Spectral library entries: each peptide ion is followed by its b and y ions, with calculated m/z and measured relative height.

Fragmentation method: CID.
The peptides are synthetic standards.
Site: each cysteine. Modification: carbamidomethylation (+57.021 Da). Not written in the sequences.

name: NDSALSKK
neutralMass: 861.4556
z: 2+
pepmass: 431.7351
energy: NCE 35
mz_values: [147.113, 230.077, 238.166, 275.208, 317.109, 317.200, 362.240, 374.714, 388.146, 475.324, 501.230, 546.361, 588.262, 633.393, 716.357, 748.420]
intensity_values: [110, 435, 7, 47, 271, 271, 178, 328, 134, 229, 58, 298, 36, 999, 44, 112]
assignment: ["y1", "b2", "y4 2+", "y2", "b3", "y6 2+", "y3", "y7 2+", "b4", "y4", "b5", "y5", "b6", "y6", "b7", "y7"]

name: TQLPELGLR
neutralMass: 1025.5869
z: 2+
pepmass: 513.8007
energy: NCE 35
mz_values: [175.119, 230.114, 288.203, 294.179, 343.198, 345.224, 399.248, 440.250, 458.309, 463.277, 569.293, 587.351, 682.377, 684.404, 739.398, 797.488, 852.483, 925.547]
intensity_values: [12, 500, 8, 1, 443, 45, 43, 6, 35, 11, 15, 13, 28, 999, 5, 704, 21, 1]
assignment: ["y1", "b2", "y2", "y5 2+", "b3", "y3", "y7 2+", "b4", "y4", "y8 2+", "b5", "y5", "b6", "y6", "b7", "y7", "b8", "y8"]

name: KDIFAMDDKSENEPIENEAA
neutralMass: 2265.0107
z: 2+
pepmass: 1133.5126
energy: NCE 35
mz_values: [357.213, 404.178, 504.282, 533.220, 575.319, 576.274, 646.304, 697.816, 706.359, 723.323, 743.357, 762.338, 780.837, 810.864, 821.386, 846.357, 867.406, 872.400, 931.927, 936.413, 955.410, 986.443, 988.949, 1011.952, 1053.470, 1064.508, 1069.465, 1088.989, 1115.485, 1151.540, 1202.517, 1280.583, 1330.612, 1394.626, 1445.639, 1523.668, 1560.666, 1620.721, 1691.707, 1733.805, 1762.744, 1862.848, 1909.812, 1976.891]
intensity_values: [32, 17, 81, 37, 114, 45, 12, 18, 201, 13, 601, 33, 7, 31, 449, 8, 106, 102, 232, 433, 27, 72, 296, 25, 767, 282, 93, 999, 219, 59, 91, 233, 294, 172, 365, 852, 159, 33, 124, 177, 83, 79, 54, 3]
assignment: ["b3", "y4", "b4", "y5", "b5", "b10 2+", "y6", "b12 2+", "b6", "y13 2+", "y7", "b13 2+", "y14 2+", "b14 2+", "b7", "y15 2+", "b15 2+", "y8", "b16 2+", "b8", "y17 2+", "y9", "b17 2+", "y18 2+", "b18 2+", "b9", "y19 2+", "b19 2+", "y10", "b10", "y11", "b11", "y12", "b12", "y13", "b13", "y14", "b14", "y15", "b15", "y16", "b16", "y17", "b17"]

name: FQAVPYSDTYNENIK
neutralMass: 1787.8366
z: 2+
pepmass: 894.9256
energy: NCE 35
mz_values: [260.197, 276.134, 347.171, 374.240, 446.240, 503.282, 542.251, 543.293, 617.325, 706.356, 757.362, 780.389, 793.388, 881.436, 908.415, 996.463, 1009.463, 1083.495, 1172.526, 1246.559, 1286.569, 1343.611, 1415.611, 1442.680, 1513.717, 1642.738]
intensity_values: [1, 69, 158, 5, 166, 4, 1, 4, 10, 15, 5, 8, 12, 12, 2, 20, 4, 26, 8, 16, 4, 999, 8, 27, 49, 8]
assignment: ["y2", "b2", "b3", "y3", "b4", "y4", "y9 2+", "b5", "y5", "b6", "y13 2+", "y6", "b7", "y7", "b8", "y8", "b9", "y9", "b10", "y10", "b11", "y11", "b12", "y12", "y13", "b14"]

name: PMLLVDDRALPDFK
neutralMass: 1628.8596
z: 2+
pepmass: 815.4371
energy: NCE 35
mz_values: [229.101, 294.181, 342.185, 409.208, 455.269, 481.259, 506.261, 506.268, 554.337, 562.810, 588.306, 611.337, 619.345, 644.848, 668.850, 669.364, 690.382, 701.390, 742.384, 766.911, 784.391, 846.483, 940.492, 961.510, 1011.529, 1076.537, 1124.613, 1175.605, 1221.666, 1288.690, 1336.693, 1401.774, 1483.761, 1532.814]
intensity_values: [7, 386, 106, 28, 59, 11, 492, 492, 56, 41, 6, 17, 36, 24, 71, 178, 36, 155, 55, 33, 195, 179, 38, 202, 60, 144, 999, 145, 19, 68, 745, 25, 55, 3]
assignment: ["b2", "y2", "b3", "y3", "b4", "y8 2+", "y4", "b9 2+", "b5", "b10 2+", "y10 2+", "b11 2+", "y5", "y11 2+", "b12 2+", "b6", "y6", "y12 2+", "b13 2+", "y13 2+", "b7", "y7", "b8", "y8", "b9", "y9", "b10", "y10", "b11", "y11", "b12", "y12", "b13", "y13"]

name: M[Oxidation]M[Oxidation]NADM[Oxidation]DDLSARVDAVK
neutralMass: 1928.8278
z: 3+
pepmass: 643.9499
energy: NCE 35
mz_values: [246.181, 266.160, 295.078, 317.218, 344.211, 379.730, 409.121, 423.246, 432.245, 479.788, 480.158, 531.314, 537.301, 595.185, 668.332, 687.415, 700.268, 725.846, 742.220, 749.802, 758.452, 761.364, 807.316, 818.386, 842.834, 845.484, 857.247, 891.904, 892.368, 958.568, 972.274, 1073.595, 1085.358, 1172.390, 1188.622, 1450.684]
intensity_values: [18, 4, 107, 118, 8, 17, 30, 68, 13, 40, 415, 37, 237, 407, 258, 13, 33, 599, 9, 20, 18, 471, 206, 999, 92, 22, 56, 68, 191, 23, 69, 12, 4, 4, 2, 4]
assignment: ["y2", "y5 2+", "b2", "y3", "y6 2+", "y7 2+", "b3", "y8 2+", "y4", "y9 2+", "b4", "y5", "y10 2+", "b5", "y12 2+", "y6", "b12 2+", "y13 2+", "b6", "b13 2+", "y7", "y14 2+", "b14 2+", "y15 2+", "b15 2+", "y8", "b7", "y16 2+", "b16 2+", "y9", "b8", "y10", "b9", "b10", "y11", "y13"]

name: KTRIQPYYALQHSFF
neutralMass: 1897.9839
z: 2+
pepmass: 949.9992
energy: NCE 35
mz_values: [313.155, 386.251, 400.187, 425.216, 444.259, 499.335, 525.790, 537.246, 561.309, 588.280, 617.851, 627.394, 636.806, 665.304, 681.880, 724.446, 750.410, 757.377, 778.388, 793.926, 835.428, 849.425, 867.460, 885.952, 887.510, 1012.489, 1050.573, 1121.610, 1175.552, 1234.694, 1272.605, 1362.753, 1400.663, 1499.812, 1513.747, 1586.844, 1669.849]
intensity_values: [5, 22, 6, 6, 10, 21, 15, 135, 20, 18, 11, 211, 9, 40, 44, 22, 451, 41, 64, 493, 85, 153, 999, 196, 108, 52, 141, 97, 12, 262, 155, 405, 15, 22, 28, 11, 3]
assignment: ["y2", "b3", "y3", "y7 2+", "b7 2+", "b4", "b8 2+", "y4", "b9 2+", "y9 2+", "b10 2+", "b5", "y10 2+", "y5", "b11 2+", "b6", "b12 2+", "y12 2+", "y6", "b13 2+", "y13 2+", "y7", "b14 2+", "y14 2+", "b7", "y8", "b8", "b9", "y9", "b10", "y10", "b11", "y11", "b12", "y12", "b13", "y13"]

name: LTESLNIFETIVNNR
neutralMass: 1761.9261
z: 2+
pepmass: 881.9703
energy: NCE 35
mz_values: [289.162, 344.182, 403.205, 423.227, 431.214, 496.762, 502.273, 544.298, 553.304, 610.325, 615.357, 658.341, 666.867, 710.383, 716.405, 771.425, 774.904, 825.428, 845.448, 918.493, 992.516, 1047.536, 1105.600, 1148.583, 1219.643, 1261.667, 1332.727, 1360.736, 1419.759, 1474.779, 1548.802, 1588.822, 1649.849]
intensity_values: [36, 4, 245, 4, 15, 3, 353, 27, 5, 6, 180, 54, 3, 6, 288, 194, 32, 25, 326, 52, 999, 67, 189, 48, 381, 63, 52, 109, 70, 36, 13, 17, 1]
assignment: ["y2", "b3", "y3", "y7 2+", "b4", "y8 2+", "y4", "b5", "y9 2+", "y10 2+", "y5", "b6", "y11 2+", "y12 2+", "y6", "b7", "y13 2+", "y14 2+", "y7", "b8", "y8", "b9", "y9", "b10", "y10", "b11", "y11", "b12", "y12", "b13", "y13", "b14", "y14"]

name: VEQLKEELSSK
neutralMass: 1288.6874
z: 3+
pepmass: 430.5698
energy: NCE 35
mz_values: [147.113, 161.092, 217.634, 229.118, 234.145, 282.155, 299.682, 321.177, 346.677, 357.177, 364.203, 410.724, 428.724, 434.261, 467.266, 470.261, 485.266, 528.782, 531.295, 563.304, 572.298, 595.817, 598.356, 692.346, 727.398, 820.441, 856.441, 933.525, 969.525, 1056.557, 1061.584]
intensity_values: [11, 1, 11, 292, 19, 2, 14, 78, 8, 65, 18, 77, 1, 21, 246, 46, 16, 6, 889, 47, 6, 999, 10, 59, 7, 14, 15, 5, 2, 1, 1]
assignment: ["y1", "y3 2+", "y4 2+", "b2", "y2", "y5 2+", "b5 2+", "y3", "y6 2+", "b3", "b6 2+", "y7 2+", "b7 2+", "y4", "y8 2+", "b4", "b8 2+", "b9 2+", "y9 2+", "y5", "b10 2+", "y10 2+", "b5", "y6", "b6", "y7", "b7", "y8", "b8", "b9", "y9"]